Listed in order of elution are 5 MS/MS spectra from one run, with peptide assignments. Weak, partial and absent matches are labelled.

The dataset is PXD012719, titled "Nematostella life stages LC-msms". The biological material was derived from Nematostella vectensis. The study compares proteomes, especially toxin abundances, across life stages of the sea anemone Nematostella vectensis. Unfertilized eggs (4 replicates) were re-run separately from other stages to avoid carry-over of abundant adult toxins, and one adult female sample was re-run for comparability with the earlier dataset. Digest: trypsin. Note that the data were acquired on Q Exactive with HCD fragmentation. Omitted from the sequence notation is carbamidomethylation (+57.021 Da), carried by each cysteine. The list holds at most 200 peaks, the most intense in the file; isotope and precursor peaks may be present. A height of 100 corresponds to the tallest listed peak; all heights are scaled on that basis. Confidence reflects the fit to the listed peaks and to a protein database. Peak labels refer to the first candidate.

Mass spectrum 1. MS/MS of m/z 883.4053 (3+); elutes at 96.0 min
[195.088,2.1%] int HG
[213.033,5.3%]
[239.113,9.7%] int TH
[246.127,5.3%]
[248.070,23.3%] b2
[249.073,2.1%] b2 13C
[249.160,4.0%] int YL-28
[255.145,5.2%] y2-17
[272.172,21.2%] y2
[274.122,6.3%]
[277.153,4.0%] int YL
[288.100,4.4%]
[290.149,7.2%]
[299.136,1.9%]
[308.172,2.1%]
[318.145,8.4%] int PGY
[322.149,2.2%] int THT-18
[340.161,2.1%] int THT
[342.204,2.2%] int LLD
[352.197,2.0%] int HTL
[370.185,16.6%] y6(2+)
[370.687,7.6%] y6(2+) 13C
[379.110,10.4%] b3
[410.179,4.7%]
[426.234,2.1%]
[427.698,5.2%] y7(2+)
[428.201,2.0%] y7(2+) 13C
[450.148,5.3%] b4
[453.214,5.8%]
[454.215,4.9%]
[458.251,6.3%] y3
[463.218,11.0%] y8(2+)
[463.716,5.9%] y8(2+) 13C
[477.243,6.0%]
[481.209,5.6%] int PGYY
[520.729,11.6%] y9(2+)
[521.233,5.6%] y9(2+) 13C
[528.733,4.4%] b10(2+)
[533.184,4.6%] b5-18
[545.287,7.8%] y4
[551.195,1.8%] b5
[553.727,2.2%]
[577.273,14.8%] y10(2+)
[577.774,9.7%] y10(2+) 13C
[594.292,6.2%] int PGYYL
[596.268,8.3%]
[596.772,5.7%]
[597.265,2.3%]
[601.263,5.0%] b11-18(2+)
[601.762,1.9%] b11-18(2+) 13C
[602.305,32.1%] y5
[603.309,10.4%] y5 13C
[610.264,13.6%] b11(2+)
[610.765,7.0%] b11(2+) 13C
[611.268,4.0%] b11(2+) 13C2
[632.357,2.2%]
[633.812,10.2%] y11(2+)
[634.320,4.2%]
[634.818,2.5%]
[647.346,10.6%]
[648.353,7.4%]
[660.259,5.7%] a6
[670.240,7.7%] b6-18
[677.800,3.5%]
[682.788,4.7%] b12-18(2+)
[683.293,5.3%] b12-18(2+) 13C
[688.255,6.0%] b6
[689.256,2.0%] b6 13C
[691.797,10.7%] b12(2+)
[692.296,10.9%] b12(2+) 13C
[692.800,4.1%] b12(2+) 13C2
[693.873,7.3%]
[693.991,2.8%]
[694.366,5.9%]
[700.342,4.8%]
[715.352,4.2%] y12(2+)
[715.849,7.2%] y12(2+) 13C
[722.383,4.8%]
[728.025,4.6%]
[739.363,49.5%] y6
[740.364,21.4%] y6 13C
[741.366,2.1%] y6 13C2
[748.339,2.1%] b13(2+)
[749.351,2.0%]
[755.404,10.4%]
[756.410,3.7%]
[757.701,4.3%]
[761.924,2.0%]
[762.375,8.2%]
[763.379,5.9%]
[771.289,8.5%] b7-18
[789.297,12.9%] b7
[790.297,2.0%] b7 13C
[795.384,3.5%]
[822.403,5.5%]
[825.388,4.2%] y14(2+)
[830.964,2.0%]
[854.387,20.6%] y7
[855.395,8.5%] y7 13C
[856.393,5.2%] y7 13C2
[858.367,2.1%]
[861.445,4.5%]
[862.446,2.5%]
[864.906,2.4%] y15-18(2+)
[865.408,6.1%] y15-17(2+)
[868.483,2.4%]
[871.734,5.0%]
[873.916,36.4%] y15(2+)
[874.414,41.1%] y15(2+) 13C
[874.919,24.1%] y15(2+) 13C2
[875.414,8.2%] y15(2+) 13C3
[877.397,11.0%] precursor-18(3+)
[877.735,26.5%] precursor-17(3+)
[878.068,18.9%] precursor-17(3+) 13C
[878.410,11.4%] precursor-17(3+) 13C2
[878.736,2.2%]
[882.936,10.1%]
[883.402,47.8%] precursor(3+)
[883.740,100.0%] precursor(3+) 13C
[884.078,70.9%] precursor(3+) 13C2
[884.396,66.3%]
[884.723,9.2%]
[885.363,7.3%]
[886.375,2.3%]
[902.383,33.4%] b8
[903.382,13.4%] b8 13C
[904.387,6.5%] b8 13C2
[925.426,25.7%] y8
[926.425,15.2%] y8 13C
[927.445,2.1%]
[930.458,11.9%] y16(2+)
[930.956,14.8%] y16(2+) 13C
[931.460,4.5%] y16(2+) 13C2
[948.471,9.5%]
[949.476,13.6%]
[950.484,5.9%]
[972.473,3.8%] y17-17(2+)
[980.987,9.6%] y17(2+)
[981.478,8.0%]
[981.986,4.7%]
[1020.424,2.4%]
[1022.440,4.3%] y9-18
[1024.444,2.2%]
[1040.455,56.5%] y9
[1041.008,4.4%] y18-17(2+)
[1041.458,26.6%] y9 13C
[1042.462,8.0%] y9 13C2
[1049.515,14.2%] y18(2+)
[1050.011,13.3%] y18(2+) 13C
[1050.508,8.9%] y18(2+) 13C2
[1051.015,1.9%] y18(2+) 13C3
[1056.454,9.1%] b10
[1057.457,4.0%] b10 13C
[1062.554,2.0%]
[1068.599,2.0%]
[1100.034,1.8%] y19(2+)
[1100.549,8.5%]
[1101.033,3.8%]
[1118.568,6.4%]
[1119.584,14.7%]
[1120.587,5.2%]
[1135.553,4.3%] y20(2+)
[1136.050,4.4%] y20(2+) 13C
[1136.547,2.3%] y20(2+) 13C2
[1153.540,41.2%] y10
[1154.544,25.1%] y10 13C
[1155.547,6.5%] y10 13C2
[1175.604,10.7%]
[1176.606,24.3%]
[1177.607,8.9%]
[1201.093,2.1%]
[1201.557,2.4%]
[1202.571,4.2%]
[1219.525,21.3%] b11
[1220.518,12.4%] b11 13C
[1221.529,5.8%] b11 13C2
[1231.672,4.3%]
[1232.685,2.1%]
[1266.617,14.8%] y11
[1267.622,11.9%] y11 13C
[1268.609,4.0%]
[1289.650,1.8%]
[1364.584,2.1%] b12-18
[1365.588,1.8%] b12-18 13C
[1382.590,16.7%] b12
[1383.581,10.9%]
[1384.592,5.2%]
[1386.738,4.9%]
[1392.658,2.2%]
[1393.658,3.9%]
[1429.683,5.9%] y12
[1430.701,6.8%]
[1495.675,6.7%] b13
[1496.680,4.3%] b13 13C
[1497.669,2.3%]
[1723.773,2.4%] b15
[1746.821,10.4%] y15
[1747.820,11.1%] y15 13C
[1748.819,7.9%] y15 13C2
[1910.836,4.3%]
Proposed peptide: SCMATHTLPGYYLLDADHGSWPR (75%) / other (25%)

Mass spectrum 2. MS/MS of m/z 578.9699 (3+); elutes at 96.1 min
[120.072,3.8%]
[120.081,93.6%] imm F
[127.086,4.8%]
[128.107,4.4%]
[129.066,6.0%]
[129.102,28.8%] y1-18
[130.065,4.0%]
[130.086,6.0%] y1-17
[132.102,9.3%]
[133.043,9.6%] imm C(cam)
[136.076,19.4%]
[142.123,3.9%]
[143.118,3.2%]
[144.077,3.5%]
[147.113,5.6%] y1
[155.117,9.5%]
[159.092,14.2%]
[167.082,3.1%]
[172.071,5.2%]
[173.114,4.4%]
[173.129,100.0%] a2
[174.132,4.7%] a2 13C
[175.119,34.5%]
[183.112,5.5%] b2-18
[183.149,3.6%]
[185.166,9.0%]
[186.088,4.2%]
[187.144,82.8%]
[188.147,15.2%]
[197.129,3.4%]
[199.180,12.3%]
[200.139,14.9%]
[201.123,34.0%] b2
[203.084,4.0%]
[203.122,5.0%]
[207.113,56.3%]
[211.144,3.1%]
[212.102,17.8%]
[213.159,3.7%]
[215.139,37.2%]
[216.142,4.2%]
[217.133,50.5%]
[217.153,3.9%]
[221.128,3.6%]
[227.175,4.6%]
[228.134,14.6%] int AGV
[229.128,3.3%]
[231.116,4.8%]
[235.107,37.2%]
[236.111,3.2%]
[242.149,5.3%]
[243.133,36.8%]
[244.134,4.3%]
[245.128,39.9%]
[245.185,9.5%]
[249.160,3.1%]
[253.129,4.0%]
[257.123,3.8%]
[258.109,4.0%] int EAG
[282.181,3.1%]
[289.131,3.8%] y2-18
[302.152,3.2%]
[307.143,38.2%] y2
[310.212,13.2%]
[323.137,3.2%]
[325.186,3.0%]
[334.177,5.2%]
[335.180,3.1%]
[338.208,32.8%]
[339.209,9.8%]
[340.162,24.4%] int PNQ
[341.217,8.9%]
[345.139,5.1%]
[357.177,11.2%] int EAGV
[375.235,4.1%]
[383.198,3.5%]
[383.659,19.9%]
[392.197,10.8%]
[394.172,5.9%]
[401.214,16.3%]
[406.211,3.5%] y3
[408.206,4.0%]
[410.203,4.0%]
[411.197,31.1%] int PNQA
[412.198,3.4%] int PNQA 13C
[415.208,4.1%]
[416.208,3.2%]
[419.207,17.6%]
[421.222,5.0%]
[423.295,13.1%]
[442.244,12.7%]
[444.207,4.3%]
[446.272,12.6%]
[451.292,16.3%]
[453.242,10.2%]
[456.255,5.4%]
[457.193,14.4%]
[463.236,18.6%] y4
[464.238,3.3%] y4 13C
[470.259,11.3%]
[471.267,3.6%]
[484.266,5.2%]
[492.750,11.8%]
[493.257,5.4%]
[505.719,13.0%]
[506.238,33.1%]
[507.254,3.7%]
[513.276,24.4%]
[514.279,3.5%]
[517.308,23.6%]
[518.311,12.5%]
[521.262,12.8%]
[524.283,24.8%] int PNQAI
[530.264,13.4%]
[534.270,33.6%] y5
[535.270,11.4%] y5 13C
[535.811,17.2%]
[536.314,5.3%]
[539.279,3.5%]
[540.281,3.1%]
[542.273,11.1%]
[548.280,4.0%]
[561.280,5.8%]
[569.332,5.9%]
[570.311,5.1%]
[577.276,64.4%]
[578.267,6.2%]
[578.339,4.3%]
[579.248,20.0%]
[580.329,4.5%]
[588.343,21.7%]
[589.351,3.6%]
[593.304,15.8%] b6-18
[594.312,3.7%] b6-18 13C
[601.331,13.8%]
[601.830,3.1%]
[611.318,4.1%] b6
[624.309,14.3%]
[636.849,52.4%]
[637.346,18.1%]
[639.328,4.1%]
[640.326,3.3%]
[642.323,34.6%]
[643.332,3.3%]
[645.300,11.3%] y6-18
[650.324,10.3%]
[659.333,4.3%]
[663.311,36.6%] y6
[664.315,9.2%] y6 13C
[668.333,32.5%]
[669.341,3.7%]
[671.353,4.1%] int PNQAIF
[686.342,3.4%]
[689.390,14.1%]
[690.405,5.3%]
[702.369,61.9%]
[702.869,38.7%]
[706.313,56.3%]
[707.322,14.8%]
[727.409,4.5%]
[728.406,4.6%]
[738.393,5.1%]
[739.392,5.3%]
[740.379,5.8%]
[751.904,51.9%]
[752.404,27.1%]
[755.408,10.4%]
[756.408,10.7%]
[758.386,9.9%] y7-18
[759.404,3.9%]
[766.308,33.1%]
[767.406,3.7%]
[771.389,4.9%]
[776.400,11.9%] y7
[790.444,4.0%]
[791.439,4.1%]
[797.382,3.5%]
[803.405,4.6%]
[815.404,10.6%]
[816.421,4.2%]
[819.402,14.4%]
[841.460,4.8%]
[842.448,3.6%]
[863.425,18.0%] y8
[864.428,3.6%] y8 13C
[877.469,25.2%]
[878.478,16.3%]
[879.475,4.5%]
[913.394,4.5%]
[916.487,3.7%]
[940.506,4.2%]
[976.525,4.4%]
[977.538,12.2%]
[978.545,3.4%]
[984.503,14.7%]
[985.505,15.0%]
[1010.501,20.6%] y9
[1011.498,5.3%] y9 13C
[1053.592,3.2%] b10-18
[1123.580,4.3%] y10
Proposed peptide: TVPNQAIFSIEAGVCK selected as M+1 (99%)
Calculated mass: 1732.8818 Da

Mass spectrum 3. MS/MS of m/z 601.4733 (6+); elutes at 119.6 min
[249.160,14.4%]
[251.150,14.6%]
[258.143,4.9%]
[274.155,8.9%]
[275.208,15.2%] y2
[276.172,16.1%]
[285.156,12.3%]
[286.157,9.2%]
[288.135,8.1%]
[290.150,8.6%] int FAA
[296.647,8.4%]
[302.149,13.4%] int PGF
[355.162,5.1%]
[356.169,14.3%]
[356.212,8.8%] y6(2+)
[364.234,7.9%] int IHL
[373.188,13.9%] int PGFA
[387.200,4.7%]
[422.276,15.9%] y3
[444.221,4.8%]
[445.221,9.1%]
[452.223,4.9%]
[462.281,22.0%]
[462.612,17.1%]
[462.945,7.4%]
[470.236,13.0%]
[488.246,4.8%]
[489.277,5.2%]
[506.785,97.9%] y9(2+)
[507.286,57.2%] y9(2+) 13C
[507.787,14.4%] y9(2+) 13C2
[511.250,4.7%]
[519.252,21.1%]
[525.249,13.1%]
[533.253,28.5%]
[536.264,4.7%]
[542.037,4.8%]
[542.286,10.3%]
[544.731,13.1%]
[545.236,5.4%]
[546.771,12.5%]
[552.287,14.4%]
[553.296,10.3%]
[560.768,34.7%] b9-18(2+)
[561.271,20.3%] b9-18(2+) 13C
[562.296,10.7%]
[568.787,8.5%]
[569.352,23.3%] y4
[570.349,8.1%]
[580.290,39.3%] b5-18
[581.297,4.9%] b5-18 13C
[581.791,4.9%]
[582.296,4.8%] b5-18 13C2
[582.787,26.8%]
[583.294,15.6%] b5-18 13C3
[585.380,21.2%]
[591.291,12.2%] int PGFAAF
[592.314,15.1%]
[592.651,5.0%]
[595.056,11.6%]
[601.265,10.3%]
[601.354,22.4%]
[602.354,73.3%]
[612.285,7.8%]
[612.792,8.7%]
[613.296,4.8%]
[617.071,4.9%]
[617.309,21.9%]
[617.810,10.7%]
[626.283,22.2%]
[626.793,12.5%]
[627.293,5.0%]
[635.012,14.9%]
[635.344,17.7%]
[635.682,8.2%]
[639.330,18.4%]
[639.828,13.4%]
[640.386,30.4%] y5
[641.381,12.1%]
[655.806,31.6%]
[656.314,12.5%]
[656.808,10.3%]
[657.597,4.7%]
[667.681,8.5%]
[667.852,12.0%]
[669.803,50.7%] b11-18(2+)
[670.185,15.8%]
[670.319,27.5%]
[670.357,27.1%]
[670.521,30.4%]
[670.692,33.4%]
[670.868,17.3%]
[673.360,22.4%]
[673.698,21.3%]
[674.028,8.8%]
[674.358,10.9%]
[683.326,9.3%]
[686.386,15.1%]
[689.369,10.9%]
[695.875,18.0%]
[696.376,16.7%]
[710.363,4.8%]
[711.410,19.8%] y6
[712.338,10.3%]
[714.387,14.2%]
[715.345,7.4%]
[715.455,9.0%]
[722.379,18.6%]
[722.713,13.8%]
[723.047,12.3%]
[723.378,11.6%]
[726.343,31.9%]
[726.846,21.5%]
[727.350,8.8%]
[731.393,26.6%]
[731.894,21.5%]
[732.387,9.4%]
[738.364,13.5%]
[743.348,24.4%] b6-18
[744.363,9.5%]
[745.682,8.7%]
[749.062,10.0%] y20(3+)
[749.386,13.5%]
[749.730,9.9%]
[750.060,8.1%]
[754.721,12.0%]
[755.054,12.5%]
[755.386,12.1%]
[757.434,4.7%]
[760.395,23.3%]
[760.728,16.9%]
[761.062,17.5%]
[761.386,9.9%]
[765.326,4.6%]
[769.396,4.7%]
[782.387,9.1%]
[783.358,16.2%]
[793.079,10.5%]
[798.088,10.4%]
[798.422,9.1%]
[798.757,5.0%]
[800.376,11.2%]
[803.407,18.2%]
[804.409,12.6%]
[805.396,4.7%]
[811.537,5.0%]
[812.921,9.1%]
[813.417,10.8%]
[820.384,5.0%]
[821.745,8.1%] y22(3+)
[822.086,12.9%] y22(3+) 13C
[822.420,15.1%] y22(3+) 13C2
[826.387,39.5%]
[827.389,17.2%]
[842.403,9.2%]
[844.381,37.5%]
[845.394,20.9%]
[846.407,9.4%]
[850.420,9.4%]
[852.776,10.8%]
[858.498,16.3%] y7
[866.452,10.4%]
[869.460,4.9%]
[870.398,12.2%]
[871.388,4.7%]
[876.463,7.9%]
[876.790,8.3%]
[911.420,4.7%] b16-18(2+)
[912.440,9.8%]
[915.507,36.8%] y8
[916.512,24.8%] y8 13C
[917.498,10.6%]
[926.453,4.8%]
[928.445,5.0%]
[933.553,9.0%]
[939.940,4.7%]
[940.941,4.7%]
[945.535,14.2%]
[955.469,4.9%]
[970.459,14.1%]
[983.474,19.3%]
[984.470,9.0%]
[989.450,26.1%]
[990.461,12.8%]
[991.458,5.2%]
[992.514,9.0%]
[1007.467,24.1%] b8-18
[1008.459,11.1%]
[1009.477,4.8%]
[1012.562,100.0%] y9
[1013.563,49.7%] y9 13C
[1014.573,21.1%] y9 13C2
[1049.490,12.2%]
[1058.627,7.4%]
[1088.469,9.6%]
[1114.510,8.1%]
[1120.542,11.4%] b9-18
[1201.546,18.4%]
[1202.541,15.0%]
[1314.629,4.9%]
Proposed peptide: ELFAHYTYLSMAAHFGRDDIHLPGFAAFFKK selected as M+3 (90%)
Calculated mass: 3599.7813 Da

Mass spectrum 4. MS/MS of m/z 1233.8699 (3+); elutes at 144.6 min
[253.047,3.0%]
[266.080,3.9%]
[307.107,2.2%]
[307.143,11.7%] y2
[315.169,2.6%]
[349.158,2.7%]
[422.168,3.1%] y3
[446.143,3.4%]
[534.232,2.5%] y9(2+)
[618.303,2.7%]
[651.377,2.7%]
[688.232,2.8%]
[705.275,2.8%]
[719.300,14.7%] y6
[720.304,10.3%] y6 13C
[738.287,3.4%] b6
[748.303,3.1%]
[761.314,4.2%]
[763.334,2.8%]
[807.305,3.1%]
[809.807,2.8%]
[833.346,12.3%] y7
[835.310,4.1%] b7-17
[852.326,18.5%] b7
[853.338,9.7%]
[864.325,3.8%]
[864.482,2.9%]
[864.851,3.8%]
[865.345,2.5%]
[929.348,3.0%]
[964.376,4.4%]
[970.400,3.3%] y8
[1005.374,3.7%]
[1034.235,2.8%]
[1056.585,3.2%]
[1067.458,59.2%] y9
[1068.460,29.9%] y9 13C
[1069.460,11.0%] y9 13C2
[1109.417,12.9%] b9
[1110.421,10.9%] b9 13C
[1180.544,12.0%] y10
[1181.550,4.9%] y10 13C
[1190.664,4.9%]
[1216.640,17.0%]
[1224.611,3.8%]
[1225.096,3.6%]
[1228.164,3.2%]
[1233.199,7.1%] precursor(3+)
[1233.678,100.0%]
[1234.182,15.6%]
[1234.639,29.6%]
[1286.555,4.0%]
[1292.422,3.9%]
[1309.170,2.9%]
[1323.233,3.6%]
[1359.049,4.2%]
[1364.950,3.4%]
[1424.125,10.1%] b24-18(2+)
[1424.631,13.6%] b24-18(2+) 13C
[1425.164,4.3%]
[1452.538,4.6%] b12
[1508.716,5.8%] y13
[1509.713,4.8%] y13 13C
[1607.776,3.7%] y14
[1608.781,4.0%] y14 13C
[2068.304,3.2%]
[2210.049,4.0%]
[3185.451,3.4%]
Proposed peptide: FPFCDANPCPMDQFEAYVNTIIPHNPAEDCK selected as M+2 (70%) / FPFCDANPCPMDQ(deam)FEAYVNTIIPHNPAEDCK selected as M+1 (20%)
The 1 Da shift has two readings: isotope or deamidation.

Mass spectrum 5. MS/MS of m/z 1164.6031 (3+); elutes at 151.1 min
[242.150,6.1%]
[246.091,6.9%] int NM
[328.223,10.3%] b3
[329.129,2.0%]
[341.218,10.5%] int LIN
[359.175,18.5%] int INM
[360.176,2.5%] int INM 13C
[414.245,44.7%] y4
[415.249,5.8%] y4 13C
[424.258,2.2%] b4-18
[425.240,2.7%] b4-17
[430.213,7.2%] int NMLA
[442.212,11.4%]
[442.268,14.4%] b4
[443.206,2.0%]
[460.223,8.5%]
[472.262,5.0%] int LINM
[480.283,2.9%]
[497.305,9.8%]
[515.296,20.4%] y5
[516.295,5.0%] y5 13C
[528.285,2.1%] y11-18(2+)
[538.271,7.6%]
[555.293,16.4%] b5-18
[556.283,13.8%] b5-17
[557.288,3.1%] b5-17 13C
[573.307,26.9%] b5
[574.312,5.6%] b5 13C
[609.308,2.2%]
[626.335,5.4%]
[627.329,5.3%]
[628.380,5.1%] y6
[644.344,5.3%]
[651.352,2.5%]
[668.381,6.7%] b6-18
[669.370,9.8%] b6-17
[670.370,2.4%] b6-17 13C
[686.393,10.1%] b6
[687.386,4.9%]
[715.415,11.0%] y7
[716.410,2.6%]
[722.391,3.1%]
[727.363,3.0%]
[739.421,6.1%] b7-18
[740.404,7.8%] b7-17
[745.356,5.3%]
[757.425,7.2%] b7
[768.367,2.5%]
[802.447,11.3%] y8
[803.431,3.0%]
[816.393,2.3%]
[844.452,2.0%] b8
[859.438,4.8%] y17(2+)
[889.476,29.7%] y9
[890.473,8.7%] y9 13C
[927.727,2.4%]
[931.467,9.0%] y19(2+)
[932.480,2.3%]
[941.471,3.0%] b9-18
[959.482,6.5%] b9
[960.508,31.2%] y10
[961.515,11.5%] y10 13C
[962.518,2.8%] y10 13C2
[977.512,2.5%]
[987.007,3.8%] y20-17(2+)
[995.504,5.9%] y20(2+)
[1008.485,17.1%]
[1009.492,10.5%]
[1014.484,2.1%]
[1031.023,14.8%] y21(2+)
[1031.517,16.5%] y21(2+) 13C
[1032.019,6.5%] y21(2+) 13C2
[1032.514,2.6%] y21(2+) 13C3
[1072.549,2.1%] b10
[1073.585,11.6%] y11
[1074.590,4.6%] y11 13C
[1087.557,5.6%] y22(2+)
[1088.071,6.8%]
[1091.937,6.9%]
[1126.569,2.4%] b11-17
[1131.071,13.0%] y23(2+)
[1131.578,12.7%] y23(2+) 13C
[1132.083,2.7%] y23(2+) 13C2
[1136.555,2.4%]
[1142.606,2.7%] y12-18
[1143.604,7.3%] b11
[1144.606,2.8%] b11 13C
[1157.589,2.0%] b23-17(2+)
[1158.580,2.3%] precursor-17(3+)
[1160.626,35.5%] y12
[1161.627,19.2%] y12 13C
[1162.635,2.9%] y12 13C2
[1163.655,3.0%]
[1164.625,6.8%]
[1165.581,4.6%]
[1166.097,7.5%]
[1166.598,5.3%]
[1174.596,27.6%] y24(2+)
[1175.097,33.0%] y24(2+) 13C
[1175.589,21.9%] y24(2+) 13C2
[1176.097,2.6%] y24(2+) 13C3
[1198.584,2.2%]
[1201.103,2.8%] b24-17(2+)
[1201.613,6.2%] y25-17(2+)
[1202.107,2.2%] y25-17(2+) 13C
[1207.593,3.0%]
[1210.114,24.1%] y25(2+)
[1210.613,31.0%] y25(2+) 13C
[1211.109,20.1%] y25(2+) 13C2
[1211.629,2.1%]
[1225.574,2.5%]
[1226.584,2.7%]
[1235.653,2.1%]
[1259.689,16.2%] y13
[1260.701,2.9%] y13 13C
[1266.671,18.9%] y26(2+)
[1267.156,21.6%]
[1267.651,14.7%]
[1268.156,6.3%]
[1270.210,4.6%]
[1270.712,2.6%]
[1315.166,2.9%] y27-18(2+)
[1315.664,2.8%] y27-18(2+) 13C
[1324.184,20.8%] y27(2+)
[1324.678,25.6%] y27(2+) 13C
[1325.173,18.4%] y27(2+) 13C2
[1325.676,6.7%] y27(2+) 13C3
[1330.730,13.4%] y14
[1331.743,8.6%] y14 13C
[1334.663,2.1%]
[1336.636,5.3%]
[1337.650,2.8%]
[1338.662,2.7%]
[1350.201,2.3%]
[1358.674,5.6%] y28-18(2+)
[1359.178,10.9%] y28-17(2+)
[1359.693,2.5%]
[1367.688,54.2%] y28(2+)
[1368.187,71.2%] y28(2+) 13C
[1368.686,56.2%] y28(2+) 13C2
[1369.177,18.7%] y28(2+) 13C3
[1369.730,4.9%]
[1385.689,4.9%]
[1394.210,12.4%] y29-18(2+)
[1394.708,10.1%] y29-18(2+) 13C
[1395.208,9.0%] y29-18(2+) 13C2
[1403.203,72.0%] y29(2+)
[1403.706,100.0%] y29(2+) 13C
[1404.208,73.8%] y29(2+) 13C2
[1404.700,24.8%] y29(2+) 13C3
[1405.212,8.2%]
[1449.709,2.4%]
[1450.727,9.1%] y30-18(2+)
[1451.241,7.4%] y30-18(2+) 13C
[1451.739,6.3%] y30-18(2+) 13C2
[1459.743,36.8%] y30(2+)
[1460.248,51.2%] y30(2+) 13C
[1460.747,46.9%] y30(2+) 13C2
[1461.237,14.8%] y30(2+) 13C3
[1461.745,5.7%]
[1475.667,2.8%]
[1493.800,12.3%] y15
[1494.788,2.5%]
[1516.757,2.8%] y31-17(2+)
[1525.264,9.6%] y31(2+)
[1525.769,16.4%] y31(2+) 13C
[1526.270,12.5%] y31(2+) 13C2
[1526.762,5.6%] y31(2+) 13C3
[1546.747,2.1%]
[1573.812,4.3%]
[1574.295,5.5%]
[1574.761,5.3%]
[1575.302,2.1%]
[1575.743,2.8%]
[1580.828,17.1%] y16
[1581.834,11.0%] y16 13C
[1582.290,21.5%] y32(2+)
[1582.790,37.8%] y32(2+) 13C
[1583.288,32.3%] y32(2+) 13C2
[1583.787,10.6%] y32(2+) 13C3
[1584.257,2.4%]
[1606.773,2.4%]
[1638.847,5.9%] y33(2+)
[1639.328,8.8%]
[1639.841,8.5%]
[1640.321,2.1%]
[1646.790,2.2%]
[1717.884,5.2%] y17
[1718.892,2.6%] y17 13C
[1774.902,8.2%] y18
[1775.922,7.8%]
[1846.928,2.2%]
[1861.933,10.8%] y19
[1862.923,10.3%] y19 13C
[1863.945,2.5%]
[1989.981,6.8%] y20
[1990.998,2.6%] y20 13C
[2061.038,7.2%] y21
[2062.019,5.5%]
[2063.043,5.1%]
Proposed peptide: TLINMLASDLASSIAQSGHSYAVSLASSSLTPAAR selected as M+1 (99%)
Calculated mass: 3489.7773 Da